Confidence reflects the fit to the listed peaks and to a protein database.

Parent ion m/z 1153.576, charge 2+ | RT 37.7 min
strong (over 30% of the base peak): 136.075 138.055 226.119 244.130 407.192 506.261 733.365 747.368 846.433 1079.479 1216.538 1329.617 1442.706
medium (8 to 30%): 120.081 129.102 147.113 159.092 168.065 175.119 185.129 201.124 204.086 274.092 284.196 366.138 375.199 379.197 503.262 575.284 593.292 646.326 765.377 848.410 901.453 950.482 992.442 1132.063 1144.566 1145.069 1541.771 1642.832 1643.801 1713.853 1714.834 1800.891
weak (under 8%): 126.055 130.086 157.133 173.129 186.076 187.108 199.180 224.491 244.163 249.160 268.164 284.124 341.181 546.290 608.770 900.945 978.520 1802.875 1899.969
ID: (carb)-SLYVSATVILHSGSDMVQAER (0.90)
Modifications: carbamylation on the N-terminus; Theoretical neutral mass: 2305.1372 Da; Explained intensity: 75%; Backbone bonds with an ion: 15 of 20; Precursor neutral mass: 2305.137 Da
Assigned peaks: 175.119 [y1 +R], 375.199 [y3 +AE], 503.262 [y4 +Q], 733.365 [y6 +MV], 992.442 [y9 +GSD], 1079.479 [y10 +S], 1216.538 [y11 +H], 608.770 [y11++], 1329.617 [y12 +L], 1442.706 [y13 +I], 1541.771 [y14 +V], 1642.832 [y15 +T], 1713.853 [y16 +A], 1800.891 [y17 +S], 900.945 [y17++], 1899.969 [y18 +V], 950.482 [y18++], 244.130 [b2 +(carb)-SL], 407.192 [b3 +Y], 506.261 [b4 +V], 593.292 [b5 +S], 765.377 [b7 +AT], 226.119 [b2-H2O], 575.284 [b5-H2O], 646.326 [b6-H2O], 747.368 [b7-H2O], 846.433 [b8-H2O], 379.197 [a3], 1144.566 [p-H2O++], 1145.069 [p-NH3++], 173.129 [internal-TV-CO], 187.108 [internal-VS], 201.124 [internal-TV], 136.075 [immonium Y], 901.453 [y17++ 13C]

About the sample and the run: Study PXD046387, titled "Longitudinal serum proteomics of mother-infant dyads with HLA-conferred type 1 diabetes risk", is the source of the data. Sample: Homo sapiens. Cleavage enzyme: trypsin. Spectra were acquired by HCD fragmentation; the instrument was Q Exactive HF.